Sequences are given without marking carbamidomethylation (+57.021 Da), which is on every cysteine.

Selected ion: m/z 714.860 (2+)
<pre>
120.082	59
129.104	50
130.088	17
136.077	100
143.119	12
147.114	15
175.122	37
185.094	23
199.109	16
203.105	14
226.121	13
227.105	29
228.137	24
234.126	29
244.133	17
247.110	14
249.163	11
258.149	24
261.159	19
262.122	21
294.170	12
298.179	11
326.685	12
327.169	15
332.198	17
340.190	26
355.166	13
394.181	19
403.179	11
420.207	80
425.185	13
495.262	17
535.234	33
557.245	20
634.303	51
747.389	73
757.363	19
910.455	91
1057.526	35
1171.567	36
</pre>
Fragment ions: y1 at 147.114, y6 at 747.389, y8 at 1057.526, y9 at 1171.567, b2 at 258.149, y1-H2O at 129.104, y1-NH3 at 130.088, y2-H2O at 244.133, b3-NH3 at 355.166, internal NYF at 425.185, immonium F at 120.082, immonium Y at 136.077
Peptide matches:
1. KENYFEIKN[Deamidated]DK (98%)
Molecular formula: C64H97N15O22

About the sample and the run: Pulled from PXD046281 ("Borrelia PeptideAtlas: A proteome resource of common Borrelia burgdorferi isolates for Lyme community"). The sample analysed here came from Borreliella burgdorferi. Recorded for this sample: strain: B31; time: stationary phase; method: Q Exactive.